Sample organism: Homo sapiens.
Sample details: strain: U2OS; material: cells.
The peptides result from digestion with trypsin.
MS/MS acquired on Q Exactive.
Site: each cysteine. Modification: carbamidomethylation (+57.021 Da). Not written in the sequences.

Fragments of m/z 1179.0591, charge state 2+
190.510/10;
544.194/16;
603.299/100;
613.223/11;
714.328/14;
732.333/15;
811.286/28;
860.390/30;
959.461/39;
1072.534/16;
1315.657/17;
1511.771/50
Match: GNDQESSQPVGSVIVQEPTEEK 90%
PTMs: none
Monoisotopic mass: 2356.1030 Da
Intensity explained: 89%
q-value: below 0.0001
Order not fixed by the main ion series: G1-E5, S6-Q8, P9-V10, G11-V13, P18-K22
Peak assignments:
603.299  y5
1511.771  y14
959.461  y8
860.390  y7
1315.657  y12
1072.534  y9
544.194  b5
732.333  y6
714.328  y6-H2O
613.223  b6-H2O